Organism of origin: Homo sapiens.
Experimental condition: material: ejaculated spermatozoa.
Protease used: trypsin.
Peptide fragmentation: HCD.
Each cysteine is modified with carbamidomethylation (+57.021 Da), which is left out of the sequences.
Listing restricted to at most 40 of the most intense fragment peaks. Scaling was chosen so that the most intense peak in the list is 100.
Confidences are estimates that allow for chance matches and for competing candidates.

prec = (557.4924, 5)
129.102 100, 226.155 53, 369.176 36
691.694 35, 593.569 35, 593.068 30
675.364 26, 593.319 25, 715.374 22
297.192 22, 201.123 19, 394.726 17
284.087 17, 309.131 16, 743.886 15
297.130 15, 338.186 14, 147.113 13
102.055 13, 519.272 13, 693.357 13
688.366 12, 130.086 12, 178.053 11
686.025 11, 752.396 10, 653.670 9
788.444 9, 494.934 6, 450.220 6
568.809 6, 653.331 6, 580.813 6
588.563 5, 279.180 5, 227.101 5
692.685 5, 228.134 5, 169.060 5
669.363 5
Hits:
1. EGDIPKAPEETIQSKKEDLPKSSEK [0.90]
Mods: none | Formula: C119H199N31O45 | Monoisotopic mass: 2782.4236 Da | Precursor error: +0.7 ppm | Explained intensity: 53% | Bonds covered: 9 of 24 | Protein: Thioredoxin domain-containing protein 2 (TXNDC2, Q86VQ3) | Protein positions: 116-140 | Observed mass: 2782.426 Da
Ions assigned:
m/z 102.055: a1+
m/z 129.102: y1-H2O+
m/z 130.086: y1-NH3+
m/z 147.113: y1+
m/z 169.060: b2-H2O+
m/z 284.087: b3-H2O+
m/z 297.192: int. PKA
m/z 338.186: y6++
m/z 394.726: y7++
m/z 450.220: y4+
m/z 580.813: y10++
m/z 675.364: y6+
m/z 688.366: y12++
m/z 691.694: y18+++
m/z 693.357: b7-H2O+
m/z 715.374: y19+++
m/z 743.886: y13-NH3++
m/z 752.396: y13++
m/z 788.444: y7+